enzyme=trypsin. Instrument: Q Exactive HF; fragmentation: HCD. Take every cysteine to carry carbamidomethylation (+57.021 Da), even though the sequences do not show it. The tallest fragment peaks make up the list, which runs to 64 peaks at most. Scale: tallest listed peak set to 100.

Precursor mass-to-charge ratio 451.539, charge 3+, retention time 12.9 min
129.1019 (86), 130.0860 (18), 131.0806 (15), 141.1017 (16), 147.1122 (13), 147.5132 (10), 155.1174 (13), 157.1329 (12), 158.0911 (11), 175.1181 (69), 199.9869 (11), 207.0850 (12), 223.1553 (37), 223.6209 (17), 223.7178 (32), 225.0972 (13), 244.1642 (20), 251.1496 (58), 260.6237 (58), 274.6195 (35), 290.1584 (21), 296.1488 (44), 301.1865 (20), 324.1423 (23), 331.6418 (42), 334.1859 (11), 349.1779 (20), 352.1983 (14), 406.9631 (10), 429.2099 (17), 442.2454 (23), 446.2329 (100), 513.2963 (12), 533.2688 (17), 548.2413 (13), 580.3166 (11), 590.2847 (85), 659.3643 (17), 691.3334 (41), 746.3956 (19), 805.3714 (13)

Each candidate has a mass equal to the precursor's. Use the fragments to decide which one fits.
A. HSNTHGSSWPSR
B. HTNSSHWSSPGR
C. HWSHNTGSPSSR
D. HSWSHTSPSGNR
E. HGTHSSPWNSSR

Chosen: C (HWSHNTGSPSSR).

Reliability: 99%
Assigned peaks: {"y1-NH3": 158.0911, "y1": 175.1181, "internal SH-H2O": 207.0850, "y4++": 223.6209, "internal SH": 225.0972, "b4++": 274.6195, "a2": 296.1488, "b2": 324.1423, "b5++": 331.6418, "y3": 349.1779, "y4-NH3": 429.2099, "y4": 446.2329, "y5": 533.2688, "b4": 548.2413, "y6": 590.2847, "y7": 691.3334, "y8": 805.3714}